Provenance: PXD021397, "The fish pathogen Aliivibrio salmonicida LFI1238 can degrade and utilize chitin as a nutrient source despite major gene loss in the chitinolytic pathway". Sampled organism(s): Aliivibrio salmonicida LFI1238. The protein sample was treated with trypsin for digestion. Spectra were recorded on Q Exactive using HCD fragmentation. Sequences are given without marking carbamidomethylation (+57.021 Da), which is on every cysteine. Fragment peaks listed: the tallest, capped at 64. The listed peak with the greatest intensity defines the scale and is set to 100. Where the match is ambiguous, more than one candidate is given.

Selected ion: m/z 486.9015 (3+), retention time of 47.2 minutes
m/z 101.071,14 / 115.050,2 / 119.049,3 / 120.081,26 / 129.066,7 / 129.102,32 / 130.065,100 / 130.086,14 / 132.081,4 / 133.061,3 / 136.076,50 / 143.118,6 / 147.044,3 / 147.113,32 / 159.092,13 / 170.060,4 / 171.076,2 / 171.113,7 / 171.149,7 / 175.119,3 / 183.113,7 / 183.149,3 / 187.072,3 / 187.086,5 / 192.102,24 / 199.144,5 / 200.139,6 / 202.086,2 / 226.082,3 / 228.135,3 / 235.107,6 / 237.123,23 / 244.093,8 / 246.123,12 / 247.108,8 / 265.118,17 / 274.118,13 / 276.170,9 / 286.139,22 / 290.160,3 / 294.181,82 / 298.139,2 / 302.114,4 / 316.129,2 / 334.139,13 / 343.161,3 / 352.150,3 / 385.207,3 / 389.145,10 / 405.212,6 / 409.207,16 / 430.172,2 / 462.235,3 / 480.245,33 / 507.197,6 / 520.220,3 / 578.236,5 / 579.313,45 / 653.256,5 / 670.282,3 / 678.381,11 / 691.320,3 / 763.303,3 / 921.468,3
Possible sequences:
1. YTSWDQVVADFK | confident
Mods: none | Error: -0.0 ppm | Cleavages seen: 10 of 11 | Organism: Aliivibrio salmonicida | Residues the ladder does not order: Y1-T2
Labelled peaks: immonium Q 101.071 | immonium F 120.081 | y1-18 129.102 | y1-17 130.086 | immonium Y 136.076 | int VA-28 143.118 | y1 147.113 | immonium W 159.092 | int VA 171.113 | int VV-28 171.149 | int AD 187.072 | int VV 199.144 | int QV-28 200.139 | int QV 228.135 | a2 237.123 | int DQ 244.093 | int SW-28 246.123 | b2-18 247.108 | b2 265.118 | int SW 274.118 | y2-18 276.170 | int VAD 286.139 | y5^2 290.160 | y2 294.181 | int WD 302.114 | b3-18 334.139 | int DQV 343.161 | b3 352.150 | int VVAD 385.207 | int SWD 389.145 | y3 409.207 | int WDQ 430.172 | y4-18 462.235 | y4 480.245 | b4-18 520.220 | y5 579.313 | b5 653.256 | y6 678.381 | b6-18 763.303 | y8 921.468